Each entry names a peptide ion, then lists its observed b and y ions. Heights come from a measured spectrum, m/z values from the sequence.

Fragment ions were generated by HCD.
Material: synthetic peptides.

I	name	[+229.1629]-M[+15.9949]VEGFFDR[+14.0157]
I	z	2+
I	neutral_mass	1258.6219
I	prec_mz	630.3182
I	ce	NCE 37
Product m/z  I  ion
189.135  100  y_1
304.162  3  y_2
377.206  7  b_1
451.230  2  y_3
476.274  3  b_2
605.317  3  b_3
655.320  22  y_5
662.338  5  b_4
784.362  9  y_6
809.406  5  b_5
883.431  15  y_7
956.475  2  b_6
1071.502  3  b_7

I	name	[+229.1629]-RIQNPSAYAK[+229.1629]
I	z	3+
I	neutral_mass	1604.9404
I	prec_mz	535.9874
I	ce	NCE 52
Product m/z  I  ion
193.639  44  b_1 2+
250.181  5  b_2 2+
305.692  6  y_3 2+
314.211  21  b_3 2+
371.232  35  b_4 2+
376.276  76  y_1
386.271  43  b_1
419.758  31  b_5 2+
447.313  90  y_2
463.274  25  b_6 2+
499.355  47  b_2
610.376  100  y_3
627.414  23  b_3
681.413  27  y_4
741.457  30  b_4
768.445  12  y_5
865.498  5  y_6
925.542  4  b_6

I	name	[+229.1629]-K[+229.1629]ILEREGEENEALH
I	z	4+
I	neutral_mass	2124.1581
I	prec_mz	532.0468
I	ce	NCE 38
Product m/z  I  ion
156.077  100  y_1
269.161  7  y_2
294.218  3  b_1 2+
340.198  2  y_3
350.760  3  b_2 2+
366.918  1  b_5 3+
407.302  3  b_3 2+
471.823  3  b_4 2+
471.954  3  b_8 3+
514.968  8  b_9 3+
552.982  27  b_10 3+
595.996  55  b_11 3+
619.675  21  b_12 3+
657.370  3  b_13 3+
707.427  2  b_8 2+
771.948  4  b_9 2+
828.970  9  b_10 2+
893.491  18  b_11 2+
929.010  8  b_12 2+

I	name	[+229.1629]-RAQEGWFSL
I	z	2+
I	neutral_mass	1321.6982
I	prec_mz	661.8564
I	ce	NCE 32
Product m/z  I  ion
132.102  12  y_1
219.134  57  y_2
357.708  25  b_4 2+
366.202  13  y_3
386.219  14  b_5 2+
386.271  6  b_1
457.308  2  b_2
479.259  68  b_6 2+
552.282  2  y_4
552.793  100  b_7 2+
585.367  5  b_3
596.309  83  b_8 2+
714.410  8  b_4
771.431  11  b_5
957.510  27  b_6
1104.579  14  b_7
1191.611  3  b_8

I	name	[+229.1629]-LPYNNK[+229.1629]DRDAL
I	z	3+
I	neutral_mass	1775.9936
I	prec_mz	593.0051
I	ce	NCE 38
Product m/z  I  ion
132.102  4  y_1
343.254  76  b_1
474.267  36  y_4
587.823  4  y_8 2+
594.861  12  b_6 2+
603.370  12  b_3
652.374  32  b_7 2+
717.413  8  b_4
717.881  100  y_10 2+

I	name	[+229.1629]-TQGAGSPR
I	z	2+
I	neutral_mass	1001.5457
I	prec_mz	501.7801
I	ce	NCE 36
Product m/z  I  ion
175.119  33  y_1
272.172  21  y_2
331.218  29  b_1
359.204  3  y_3
416.225  4  y_4
459.276  18  b_2
516.298  20  b_3
544.284  26  y_6
587.335  26  b_4
644.357  59  b_5
672.342  33  y_7
731.389  100  b_6

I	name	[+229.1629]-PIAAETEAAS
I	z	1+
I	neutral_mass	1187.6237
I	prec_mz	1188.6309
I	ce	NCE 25
Product m/z  I  ion
440.307  31  b_2
511.344  35  b_3
582.381  32  b_4
711.424  54  b_5
812.472  30  b_6
941.514  69  b_7
1012.551  81  b_8
1083.588  100  b_9

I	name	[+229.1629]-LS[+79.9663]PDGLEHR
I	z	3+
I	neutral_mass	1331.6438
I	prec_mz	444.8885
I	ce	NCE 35
Product m/z  I  ion
156.593  14  y_2 2+
175.119  59  y_1
221.114  5  y_3 2+
277.656  13  y_4 2+
306.167  25  y_5 2+
312.178  94  y_2
343.254  18  b_1
441.220  100  y_3
510.253  9  b_2
554.305  18  y_4
611.326  55  y_5
722.332  6  b_4
726.353  17  y_6
779.354  10  b_5
823.406  1  y_7

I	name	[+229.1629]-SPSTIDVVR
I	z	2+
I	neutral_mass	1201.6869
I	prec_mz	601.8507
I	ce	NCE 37
Product m/z  I  ion
175.119  62  y_1
274.187  6  y_2
317.202  49  b_1
373.256  80  y_3
443.753  2  y_8 2+
488.283  5  y_4
501.287  6  b_3
702.414  4  y_6
715.419  9  b_5
789.446  7  y_7
830.446  100  b_6
886.499  57  y_8
929.514  23  b_7
1028.583  11  b_8

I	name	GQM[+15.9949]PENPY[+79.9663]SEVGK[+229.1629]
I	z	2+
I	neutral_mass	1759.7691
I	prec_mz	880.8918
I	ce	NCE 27
Product m/z  I  ion
186.087  14  b_2
333.123  39  b_3
376.276  7  y_1
433.297  15  y_2
532.366  6  y_3
544.765  8  y_7 2+
559.218  9  b_5
601.786  9  y_8 2+
661.408  6  y_4
673.261  23  b_6
714.834  100  y_10 2+
748.440  7  y_5
788.352  31  y_11 2+
1088.523  84  y_7
1202.566  16  y_8
1428.661  29  y_10

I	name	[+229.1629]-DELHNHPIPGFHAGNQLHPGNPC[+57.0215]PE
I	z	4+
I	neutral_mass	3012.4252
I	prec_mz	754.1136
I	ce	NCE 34
Product m/z  I  ion
148.060  4  y_1
245.113  100  y_2
345.197  15  b_1
362.695  10  b_4 2+
405.144  5  y_3
419.716  22  b_5 2+
474.240  66  b_2
488.246  46  b_6 2+
502.197  5  y_4
536.772  14  b_7 2+
541.946  5  b_12 3+
565.625  2  b_13 3+
584.632  3  b_14 3+
587.324  21  b_3
593.314  38  b_8 2+
622.646  7  b_15 3+
665.333  15  b_16 3+
670.351  8  b_10 2+
703.027  7  b_17 3+
724.383  17  b_4
743.886  18  b_11 2+
748.714  7  b_18 3+
770.314  5  y_7
812.415  6  b_12 2+
838.086  5  b_21 3+
838.426  35  b_5
847.934  2  b_13 2+
870.437  3  b_22 3+
876.444  3  b_14 2+
933.466  4  b_15 2+
975.485  15  b_6
997.495  6  b_16 2+
1054.037  7  b_17 2+
1122.567  2  b_18 2+
1185.621  6  b_8